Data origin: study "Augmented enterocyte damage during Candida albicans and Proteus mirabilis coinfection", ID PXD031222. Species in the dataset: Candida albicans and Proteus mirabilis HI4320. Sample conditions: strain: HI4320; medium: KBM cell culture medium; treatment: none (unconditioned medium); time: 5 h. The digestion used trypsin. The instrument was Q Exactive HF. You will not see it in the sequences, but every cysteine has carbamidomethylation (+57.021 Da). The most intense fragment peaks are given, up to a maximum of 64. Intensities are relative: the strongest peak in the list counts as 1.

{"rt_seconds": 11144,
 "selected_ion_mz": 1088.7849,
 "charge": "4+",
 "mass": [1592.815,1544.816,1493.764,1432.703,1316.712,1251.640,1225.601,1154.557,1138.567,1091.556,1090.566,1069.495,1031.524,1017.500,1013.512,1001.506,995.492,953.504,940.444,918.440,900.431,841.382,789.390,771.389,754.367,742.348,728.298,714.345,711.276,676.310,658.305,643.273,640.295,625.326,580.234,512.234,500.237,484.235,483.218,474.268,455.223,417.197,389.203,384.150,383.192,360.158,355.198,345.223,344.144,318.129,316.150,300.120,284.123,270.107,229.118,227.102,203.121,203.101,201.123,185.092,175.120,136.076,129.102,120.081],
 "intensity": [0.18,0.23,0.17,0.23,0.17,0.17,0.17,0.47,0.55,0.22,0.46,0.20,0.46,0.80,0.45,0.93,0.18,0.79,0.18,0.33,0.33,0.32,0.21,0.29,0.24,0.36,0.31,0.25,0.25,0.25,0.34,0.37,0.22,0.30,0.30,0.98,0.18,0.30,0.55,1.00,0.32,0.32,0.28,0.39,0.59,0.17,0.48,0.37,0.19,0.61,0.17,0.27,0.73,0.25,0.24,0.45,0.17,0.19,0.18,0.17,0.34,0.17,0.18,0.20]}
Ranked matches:
1) TTDVTGTIELPEGVEMVMPGDNVNM[+15.9949]IVELIHPIAMDEGLR [60%]
2) TTDVTGTIELPEGVEMVM[+15.9949]PGDNVNMIVELIHPIAMDEGLR [15%]
3) TTDVTGTIELPEGVEM[+15.9949]VMPGDNVNMIVELIHPIAMDEGLR [15%]
Protein's organism: Proteus mirabilis
Measured neutral mass: 4351.110 Da
Annotation (first sequence):
175.120: y_1
185.092: b_2-H2O
203.101: b_2
270.107: int. PGD
284.123: int. PEG
300.120: b_3-H2O
316.150: int. TDV
318.129: b_3
345.223: y_3
360.158: int. VEM
383.192: int. PEGV
384.150: int. PGDN
389.203: a_4
417.197: b_4
474.268: y_4
483.218: int. PGDNV
500.237: b_5-H2O
512.234: int. PEGVE
643.273: int. PEGVEM
658.305: b_7-H2O
676.310: b_7
771.389: b_8-H2O
789.390: b_8
900.431: b_9-H2O
918.440: b_9
1001.506: y_9
1013.512: y_27+++
1031.524: b_10
1090.566: y_19++
1138.567: y_10
1251.640: y_11
1493.764: y_13
1592.815: y_14